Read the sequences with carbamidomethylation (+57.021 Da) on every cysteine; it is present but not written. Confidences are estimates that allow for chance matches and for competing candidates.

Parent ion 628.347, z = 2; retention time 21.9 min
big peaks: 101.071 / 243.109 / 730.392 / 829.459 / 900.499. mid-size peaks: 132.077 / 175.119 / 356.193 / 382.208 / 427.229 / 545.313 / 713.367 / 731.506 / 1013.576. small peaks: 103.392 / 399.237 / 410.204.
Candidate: GGQLAVGQK(gg)QR
Match confidence: confident, 99%
Modifications: a diglycine remnant of ubiquitin on K9
Chemical formula: C51H90N20O17
Theoretical neutral mass: 1254.6793 Da
Cleavages seen: 6 of 10
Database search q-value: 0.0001
From protein: Antigen peptide transporter 2 (Tap2, P36371)
Residues: 603-613
Neutral mass: 1254.679 Da
Matched peaks: y1 +R (175.119); y3 +K(gg)Q (545.313); y5 +GQ (730.392); y6 +V (829.459); y7 +A (900.499); y8 +L (1013.576); b3 +GGQ (243.109); b4 +L (356.193); b5 +A (427.229); y5-NH3 (713.367); b5-NH3 (410.204); a5 (399.237); immonium Q (101.071)

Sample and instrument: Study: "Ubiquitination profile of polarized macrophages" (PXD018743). Sampled organism(s): Mus musculus. Digestion was done with trypsin. The fragmentation method was HCD, and the measurements were made on Q Exactive.